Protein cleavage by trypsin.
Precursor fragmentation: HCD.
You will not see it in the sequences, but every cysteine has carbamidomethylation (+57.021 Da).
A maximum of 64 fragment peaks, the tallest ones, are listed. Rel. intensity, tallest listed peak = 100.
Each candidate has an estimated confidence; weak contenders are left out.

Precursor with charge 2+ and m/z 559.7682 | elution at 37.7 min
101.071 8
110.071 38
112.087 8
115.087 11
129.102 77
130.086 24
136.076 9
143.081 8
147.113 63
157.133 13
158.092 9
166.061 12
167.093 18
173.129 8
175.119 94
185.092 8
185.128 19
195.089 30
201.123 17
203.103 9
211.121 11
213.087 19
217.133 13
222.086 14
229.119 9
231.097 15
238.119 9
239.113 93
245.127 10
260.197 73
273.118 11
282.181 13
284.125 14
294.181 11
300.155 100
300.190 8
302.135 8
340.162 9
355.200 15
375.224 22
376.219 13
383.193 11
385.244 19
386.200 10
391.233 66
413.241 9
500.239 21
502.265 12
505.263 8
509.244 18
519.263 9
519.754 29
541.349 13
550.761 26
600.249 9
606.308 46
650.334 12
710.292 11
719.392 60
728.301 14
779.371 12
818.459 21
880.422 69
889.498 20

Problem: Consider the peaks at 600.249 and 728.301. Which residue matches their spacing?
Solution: Spacing 128.052 -> glutamine (Q), residue mass 128.059.

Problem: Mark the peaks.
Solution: 239.113 -> b2, 129.102 -> y1-H2O, 880.422 -> y7, 391.233 -> y3, 147.113 -> y1, 110.071 -> imm. H, 550.761 -> precursor-H2O(2+), 130.086 -> y1-NH3, 500.239 -> y8-H2O(2+), 509.244 -> y8(2+), 728.301 -> b6, 502.265 -> y4-NH3, 779.371 -> y6, 650.334 -> y5, 710.292 -> b6-H2O, 294.181 -> y2, 211.121 -> a2, 600.249 -> b5, 340.162 -> b3, 101.071 -> imm. Q

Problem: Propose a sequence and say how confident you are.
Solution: THTEMQPFK
Confidence: 99%
Likely co-fragmented peptide: ETAVLTESAAK (2+), giving 231.097 -> b2, 302.135 -> b3, 376.219 -> y4, 505.263 -> y5, 606.308 -> y6, 719.392 -> y7, 818.459 -> y8, 889.498 -> y9